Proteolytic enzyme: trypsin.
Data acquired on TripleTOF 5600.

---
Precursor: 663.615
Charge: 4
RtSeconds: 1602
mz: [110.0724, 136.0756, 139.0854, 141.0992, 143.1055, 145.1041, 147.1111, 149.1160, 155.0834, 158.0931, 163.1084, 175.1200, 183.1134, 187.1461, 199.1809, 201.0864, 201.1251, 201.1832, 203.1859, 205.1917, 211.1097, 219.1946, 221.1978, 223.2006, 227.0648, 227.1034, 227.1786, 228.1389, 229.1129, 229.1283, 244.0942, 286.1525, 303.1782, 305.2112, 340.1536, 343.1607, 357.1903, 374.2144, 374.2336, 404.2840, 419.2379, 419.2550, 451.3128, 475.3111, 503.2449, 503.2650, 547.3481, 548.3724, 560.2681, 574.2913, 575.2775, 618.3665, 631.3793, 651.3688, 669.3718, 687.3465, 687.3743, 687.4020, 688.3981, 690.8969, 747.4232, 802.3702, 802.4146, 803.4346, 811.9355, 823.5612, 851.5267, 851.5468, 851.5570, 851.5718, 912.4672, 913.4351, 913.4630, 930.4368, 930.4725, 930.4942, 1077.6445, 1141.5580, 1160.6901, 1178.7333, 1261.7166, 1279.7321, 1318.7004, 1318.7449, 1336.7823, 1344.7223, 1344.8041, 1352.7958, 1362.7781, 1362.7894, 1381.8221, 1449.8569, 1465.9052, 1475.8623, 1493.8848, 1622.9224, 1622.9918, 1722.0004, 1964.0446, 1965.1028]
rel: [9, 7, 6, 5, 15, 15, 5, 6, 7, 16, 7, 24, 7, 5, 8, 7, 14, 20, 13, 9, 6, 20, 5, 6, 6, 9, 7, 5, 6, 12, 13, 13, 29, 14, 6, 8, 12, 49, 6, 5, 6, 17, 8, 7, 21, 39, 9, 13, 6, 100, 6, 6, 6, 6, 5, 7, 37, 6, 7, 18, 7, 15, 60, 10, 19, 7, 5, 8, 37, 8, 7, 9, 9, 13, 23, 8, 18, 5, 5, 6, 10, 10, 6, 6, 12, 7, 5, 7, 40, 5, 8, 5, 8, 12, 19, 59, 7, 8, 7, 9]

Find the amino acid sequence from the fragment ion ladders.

The precursor m/z of 663.615 at charge 4+ translates to a neutral mass of 2650.431 Da.

y series from the C-terminal end, starting value H2O + H+ (19.018):
y1 175.1200: +156.1022 = R
y ion 303.1782: +128.0582 = a gap that could be Q, or A + G
y ion 374.2144: +71.0362 = A
y ion 503.2650: +129.0506 = E
y ion 574.2913: +71.0263 = A
y ion 687.3743: +113.0830 = L/I
y ion 802.4146: +115.0403 = D
y ion 930.4725: +128.0579 = Q
Remaining mass between the last y ion and MH+: 1720.97 = an unread stretch

b ladder as read from the N-terminus, with a proton (1.007) as the base:
b1 419.2550: +418.2477 = N with the terminal +304.21
b2 851.5570: +432.3020 = K(+304.21)
b4 1077.6445: +226.0875 = a gap that could be E + P
b6 1279.7321: +202.0876 = a gap that could be A + M, or T + T
b ion 1622.9224: +343.1903 = an unread stretch
b ion 1722.0004: +99.0780 = V
b ion 1965.1028: +243.1024 = a gap that could be D + Q, or E + N, or G + W

These steps get as far as [+304.2054]-NK[+304.2054]{226.0875}{202.0876}{343.1903}VQDLAEA{128.0582}R, leaving the gaps open. L = Leu or Ile.

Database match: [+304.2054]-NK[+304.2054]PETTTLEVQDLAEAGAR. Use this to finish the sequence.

The gap of 226.0875 is PE, calculated 226.095.
The gap of 202.0876 is TT, calculated 202.095.
The gap of 343.1903 is TLE, calculated 343.174.
The gap of 128.0582 is GA, calculated 128.059.
Its calculated mass is 2650.439 Da, and the precursor gives 2650.431.

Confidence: 0.99
What each peak is:
175.1200  y1
303.1782  y3
374.2144  y4
503.2650  y5
574.2913  y6
687.3743  y7
802.4146  y8
930.4725  y9
419.2550  b1
851.5570  b2
1077.6445  b4
1279.7321  b6
690.8969  b7 2+
1493.8848  b8
1622.9224  b9
1722.0004  b10
1965.1028  b12
158.0931  y1-NH3
229.1283  y2-NH3
286.1525  y3-NH3
357.1903  y4-NH3
669.3718  y7-H2O
912.4672  y9-H2O
913.4351  y9-NH3
1141.5580  y11-NH3
1160.6901  b5-H2O
1261.7166  b6-H2O
631.3793  b6-H2O 2+
1362.7781  b7-H2O
1475.8623  b8-H2O
823.5612  a2
201.0864  internal-AE
227.1034  internal-PE
244.0942  internal-QD
343.1607  internal-VQD
305.2112  cleaved tag